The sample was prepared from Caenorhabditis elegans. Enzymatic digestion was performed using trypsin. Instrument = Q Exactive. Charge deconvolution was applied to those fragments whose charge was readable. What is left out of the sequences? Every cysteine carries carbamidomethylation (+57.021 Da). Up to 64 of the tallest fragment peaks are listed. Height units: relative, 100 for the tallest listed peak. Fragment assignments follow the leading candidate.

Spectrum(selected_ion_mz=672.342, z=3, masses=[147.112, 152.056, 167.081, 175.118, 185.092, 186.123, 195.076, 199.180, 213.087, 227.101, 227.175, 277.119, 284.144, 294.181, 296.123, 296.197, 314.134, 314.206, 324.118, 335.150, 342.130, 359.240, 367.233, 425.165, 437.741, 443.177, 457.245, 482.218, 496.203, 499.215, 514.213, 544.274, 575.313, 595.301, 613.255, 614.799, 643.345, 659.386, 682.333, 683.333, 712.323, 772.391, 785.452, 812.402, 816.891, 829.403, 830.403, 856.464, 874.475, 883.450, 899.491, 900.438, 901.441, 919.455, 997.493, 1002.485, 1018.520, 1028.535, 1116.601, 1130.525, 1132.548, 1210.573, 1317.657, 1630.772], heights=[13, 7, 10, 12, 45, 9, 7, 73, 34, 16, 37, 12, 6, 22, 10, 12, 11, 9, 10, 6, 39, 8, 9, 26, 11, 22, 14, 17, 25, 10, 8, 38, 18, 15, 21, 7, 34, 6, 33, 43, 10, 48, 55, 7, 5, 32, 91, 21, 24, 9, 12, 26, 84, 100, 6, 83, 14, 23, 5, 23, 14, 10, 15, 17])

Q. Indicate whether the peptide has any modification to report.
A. None.

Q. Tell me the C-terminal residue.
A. Lysine, K.

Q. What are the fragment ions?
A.
147.112  y1 +K
294.181  y2 +F
457.245  y3 +Y
544.274  y4 +S
643.345  y5 +V
772.391  y6 +E
919.455  y7 +F
1018.520  y8 +V
1317.657  y12
1630.772  y15 +PSE
227.175  b2 +II
314.206  b3 +S
883.450  b10
997.493  b11 +N
901.441  y7-H2O
296.197  b3-H2O
367.233  b4-H2O
199.180  a2
296.123  internal PSE-H2O
314.134  internal PSE
499.215  internal PSEGGA

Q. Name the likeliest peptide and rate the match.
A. IISAPSEGGANVFEVSYFK (99%)